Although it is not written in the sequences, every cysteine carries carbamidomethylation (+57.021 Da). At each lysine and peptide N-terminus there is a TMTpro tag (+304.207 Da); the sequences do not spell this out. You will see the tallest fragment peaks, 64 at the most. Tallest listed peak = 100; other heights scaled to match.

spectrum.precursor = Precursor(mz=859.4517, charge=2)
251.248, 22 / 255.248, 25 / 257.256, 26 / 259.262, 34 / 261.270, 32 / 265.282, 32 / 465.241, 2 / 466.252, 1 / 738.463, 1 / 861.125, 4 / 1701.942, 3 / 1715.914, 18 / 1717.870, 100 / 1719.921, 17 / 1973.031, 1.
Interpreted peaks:
ion	m/z
y4	738.463
b1 +C	465.241
precursor	1717.870
Leading candidate: CPECESSLK
Match probability: 90%
Modified residues: only the fixed ones
Matched intensity: 32%
Cleavages seen: 2 of 8
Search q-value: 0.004
Protein: Tetratricopeptide repeat protein 17 (Ttc17, G3HWX6)
Order not shown by the fragments: P2-E5, S6-K9

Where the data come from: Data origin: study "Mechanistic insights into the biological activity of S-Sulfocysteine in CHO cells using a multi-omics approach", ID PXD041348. Species sampled: Cricetulus griseus. Sample conditions: run type: fraction series; strain: CHO-K1 GS; material: cells; extract: tryptic peptides, high pH reversed-phase fraction; fraction: fraction 2. The proteins were cleaved with trypsin. These spectra were measured on timsTOF Pro.